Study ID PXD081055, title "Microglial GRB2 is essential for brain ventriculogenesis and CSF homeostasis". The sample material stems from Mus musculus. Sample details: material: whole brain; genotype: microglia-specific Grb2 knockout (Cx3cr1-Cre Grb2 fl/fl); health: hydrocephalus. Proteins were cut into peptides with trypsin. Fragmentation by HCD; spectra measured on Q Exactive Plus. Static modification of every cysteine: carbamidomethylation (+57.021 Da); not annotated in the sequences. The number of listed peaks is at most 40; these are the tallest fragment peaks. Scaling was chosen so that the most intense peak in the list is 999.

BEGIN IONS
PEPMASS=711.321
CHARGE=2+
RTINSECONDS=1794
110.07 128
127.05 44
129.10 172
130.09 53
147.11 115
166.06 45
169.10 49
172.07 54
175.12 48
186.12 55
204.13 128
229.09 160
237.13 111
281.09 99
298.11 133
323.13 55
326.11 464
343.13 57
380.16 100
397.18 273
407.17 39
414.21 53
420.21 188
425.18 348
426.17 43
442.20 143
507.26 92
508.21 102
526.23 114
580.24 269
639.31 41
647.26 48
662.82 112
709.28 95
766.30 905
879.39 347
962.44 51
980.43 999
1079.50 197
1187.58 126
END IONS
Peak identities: 129.10 [y1-H2O] | 130.09 [y1-NH3] | 147.11 [y1] | 172.07 [b3] | 186.12 [y2-H2O] | 204.13 [y2] | 229.09 [b4] | 326.11 [b5-NH3] | 343.13 [b5] | 414.21 [a6] | 420.21 [y4] | 425.18 [b6-NH3] | 442.20 [b6] | 526.23 [b7-NH3] | 580.24 [y5] | 639.31 [b8-NH3] | 709.28 [y6] | 766.30 [y7] | 879.39 [y8] | 980.43 [y9] | 1079.50 [y10]
Ranked matches:
- GGGGNVTLGECSEGK (99%)
Mods: only the fixed ones
Chemical formula: C55H92N18O24S
Calculated mass: 1420.6253 Da
Explained intensity: 75%
Bonds covered: 11 of 14
Protein match: Huntingtin (Htt, P42859)
Position in protein: 1696-1710
Organism: Mus musculus
Observed mass: 1420.627 Da
Order not fixed by the main ion series: S12-E13